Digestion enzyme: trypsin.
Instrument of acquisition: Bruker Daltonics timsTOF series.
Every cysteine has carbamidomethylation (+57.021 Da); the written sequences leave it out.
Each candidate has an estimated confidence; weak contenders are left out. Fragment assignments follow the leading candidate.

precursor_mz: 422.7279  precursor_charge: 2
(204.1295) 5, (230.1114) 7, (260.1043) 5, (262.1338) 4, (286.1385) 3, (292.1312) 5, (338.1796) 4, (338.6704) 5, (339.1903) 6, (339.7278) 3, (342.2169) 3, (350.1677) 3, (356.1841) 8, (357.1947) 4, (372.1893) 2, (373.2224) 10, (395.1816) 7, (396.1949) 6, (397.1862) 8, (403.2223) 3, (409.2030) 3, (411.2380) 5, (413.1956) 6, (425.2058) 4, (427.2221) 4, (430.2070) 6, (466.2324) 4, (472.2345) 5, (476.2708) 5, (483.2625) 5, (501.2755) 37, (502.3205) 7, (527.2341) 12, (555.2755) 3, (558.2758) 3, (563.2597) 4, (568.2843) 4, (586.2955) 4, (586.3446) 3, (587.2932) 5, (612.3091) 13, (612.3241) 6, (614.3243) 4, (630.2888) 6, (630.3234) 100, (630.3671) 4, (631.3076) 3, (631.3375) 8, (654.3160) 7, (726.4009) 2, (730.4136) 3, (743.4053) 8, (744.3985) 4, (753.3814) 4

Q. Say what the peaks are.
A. {"y3": 373.22, "y4": 501.28, "y5": 630.32, "y6": 743.41, "b4": 472.23, "y4-H2O": 483.26, "y5-H2O": 612.31, "b5-H2O": 555.28, "internal-QT": 230.11}

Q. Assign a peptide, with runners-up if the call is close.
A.
1. TLEQTPR, 0.95

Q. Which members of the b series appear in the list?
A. b4.

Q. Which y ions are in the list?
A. y3, y4, y5 and y6.

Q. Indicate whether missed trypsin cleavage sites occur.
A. Zero missed sites.

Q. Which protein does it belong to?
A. Nucleoside diphosphate phosphatase ENTPD5 (ENTPD5, O75356, Homo sapiens), residues 216 to 222 (not unique: other genes encoding it, 8).